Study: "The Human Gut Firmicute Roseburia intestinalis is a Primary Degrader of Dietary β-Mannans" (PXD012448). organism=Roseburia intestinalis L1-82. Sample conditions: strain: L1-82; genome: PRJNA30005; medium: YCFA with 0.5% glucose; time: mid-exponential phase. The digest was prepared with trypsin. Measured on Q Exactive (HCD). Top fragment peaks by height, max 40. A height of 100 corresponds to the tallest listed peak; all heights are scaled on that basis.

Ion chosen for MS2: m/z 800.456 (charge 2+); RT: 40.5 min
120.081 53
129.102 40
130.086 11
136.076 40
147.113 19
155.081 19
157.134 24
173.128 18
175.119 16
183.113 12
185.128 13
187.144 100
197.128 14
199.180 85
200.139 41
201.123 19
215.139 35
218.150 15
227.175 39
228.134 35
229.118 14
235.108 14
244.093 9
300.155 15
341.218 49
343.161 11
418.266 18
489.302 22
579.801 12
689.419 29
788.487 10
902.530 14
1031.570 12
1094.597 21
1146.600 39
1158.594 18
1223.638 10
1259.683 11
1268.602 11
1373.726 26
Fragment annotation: 147.113 (y_1+ +K); 218.150 (y_2+ +A); 418.266 (y_4+ +SI); 489.302 (y_5+ +A); 689.419 (y_7+ +TV); 788.487 (y_8+ +V); 902.530 (y_9+ +N); 1031.570 (y_10+ +E); 1146.600 (y_11+ +D); 1259.683 (y_12+ +L); 1373.726 (y_13+ +N); 227.175 (b_2+ +LI); 341.218 (b_3+ +N); 129.102 (y_1-H2O+); 130.086 (y_1-NH3+); 200.139 (y_2-H2O+); 201.123 (y_2-NH3+); 199.180 (a_2+); 157.134 (int(IA-CO)); 185.128 (int(IA)); 228.134 (int(IN)); 229.118 (int(LD)); 244.093 (int(EN)); 343.161 (int(NLD))
Assignment: LINLDENVTVASIAK
Assignment confidence: secure
Formula: C70H122N18O24; Theoretical neutral mass: 1598.8879 Da; Cleavages seen: 11 of 14; Taxon: Roseburia intestinalis; Precursor neutral mass: 1598.897 Da